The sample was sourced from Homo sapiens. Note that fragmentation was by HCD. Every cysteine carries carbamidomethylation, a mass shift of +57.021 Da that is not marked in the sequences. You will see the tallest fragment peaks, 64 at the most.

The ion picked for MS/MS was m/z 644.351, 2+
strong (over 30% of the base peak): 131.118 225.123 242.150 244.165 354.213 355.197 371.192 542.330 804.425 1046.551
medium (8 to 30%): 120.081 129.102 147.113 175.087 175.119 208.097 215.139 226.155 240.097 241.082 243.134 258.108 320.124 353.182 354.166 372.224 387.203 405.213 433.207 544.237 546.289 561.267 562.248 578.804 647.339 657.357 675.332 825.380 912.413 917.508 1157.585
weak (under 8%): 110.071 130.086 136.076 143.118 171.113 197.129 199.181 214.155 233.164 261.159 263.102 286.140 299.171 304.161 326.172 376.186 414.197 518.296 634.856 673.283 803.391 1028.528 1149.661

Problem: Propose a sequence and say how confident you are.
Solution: LQEIFDGIQPK, 0.99

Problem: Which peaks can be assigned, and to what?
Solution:
| m/z | ion |
|---|---|
| 120.081 | imm. F |
| 129.102 | y1-H2O+ |
| 130.086 | y1-NH3+ |
| 143.118 | internal-GI-CO |
| 147.113 | y1+ |
| 171.113 | internal-GI |
| 214.155 | a2+ |
| 215.139 | internal-EI-CO |
| 225.123 | b2-NH3+ |
| 226.155 | y2-H2O+ |
| 233.164 | internal-IF-CO |
| 240.097 | internal-QE-H2O |
| 242.150 | b2+ |
| 243.134 | internal-EI |
| 244.165 | y2+ |
| 258.108 | internal-QE |
| 261.159 | internal-IF |
| 263.102 | internal-FD |
| 286.140 | internal-DGI |
| 299.171 | internal-GIQ |
| 320.124 | internal-FDG |
| 353.182 | b3-H2O+ |
| 354.166 | b3-NH3+ |
| 354.213 | y3-H2O+ |
| 355.197 | y3-NH3+ |
| 371.192 | b3+ |
| 372.224 | y3+ |
| 376.186 | internal-IFD |
| 414.197 | internal-DGIQ |
| 433.207 | internal-IFDG |
| 542.330 | y5+ |
| 578.804 | y10-H2O++ |
| 657.357 | y6+ |
| 803.391 | b7+ |
| 804.425 | y7+ |
| 917.508 | y8+ |
| 1046.551 | y9+ |
| 1157.585 | y10-NH3+ |

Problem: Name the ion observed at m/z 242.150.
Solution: m/z 242.150 is b2+: the first 2 residues (LQ), charge 1+.

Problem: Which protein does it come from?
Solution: Exportin-2 (CSE1L, P55060), residues 806 to 816.